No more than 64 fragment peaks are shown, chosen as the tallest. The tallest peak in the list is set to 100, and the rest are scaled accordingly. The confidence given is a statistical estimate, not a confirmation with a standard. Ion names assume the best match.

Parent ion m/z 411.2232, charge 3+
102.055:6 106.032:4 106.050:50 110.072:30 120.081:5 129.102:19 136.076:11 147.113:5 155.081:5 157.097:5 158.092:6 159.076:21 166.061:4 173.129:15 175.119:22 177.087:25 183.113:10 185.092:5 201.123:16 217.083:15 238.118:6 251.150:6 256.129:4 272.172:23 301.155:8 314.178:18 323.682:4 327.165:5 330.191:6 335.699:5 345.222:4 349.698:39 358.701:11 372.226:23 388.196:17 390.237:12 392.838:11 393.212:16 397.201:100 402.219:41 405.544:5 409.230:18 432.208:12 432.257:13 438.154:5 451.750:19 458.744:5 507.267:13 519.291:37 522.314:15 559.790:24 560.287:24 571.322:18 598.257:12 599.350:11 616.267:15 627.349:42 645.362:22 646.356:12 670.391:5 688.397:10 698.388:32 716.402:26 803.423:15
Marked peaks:
* 175.119 = y1 +R
* 272.172 = y2 +P
* 409.230 = y3 +H
* 522.314 = y4 +I
* 330.191 = y5²⁺ +H
* 803.423 = y7 +GS
* 402.219 = y7²⁺
* 451.750 = y8²⁺ +V
* 559.790 = y10²⁺ +SE
* 201.123 = b2 +LS
* 158.092 = y1-NH3
* 393.212 = y7-H2O²⁺
* 507.267 = y9-H2O²⁺
* 183.113 = b2-H2O
* 173.129 = a2
* 405.544 = prec-NH3³⁺
* 102.055 = imm(E)
* 110.072 = imm(H)
* 560.287 = y10²⁺ iso1
Proposed sequence: LSEVGSHIHPR, 0.98
Chemical formula: C53H86N18O16
Precursor mass error: +0.7 ppm
Bond coverage: 9 of 10
Order taken from the database: G5-S6

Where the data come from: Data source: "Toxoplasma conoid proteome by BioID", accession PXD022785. organism=Toxoplasma gondii RH. Experimental condition: strain: RH Δku80 TATi; material: tachyzoites; treatment: biotin; dose: 150 µM; time: 24 h; medium: ED1 medium in human foreskin fibroblasts; extract: streptavidin pulldown. The digest was prepared with trypsin. Acquisition instrument: Q Exactive.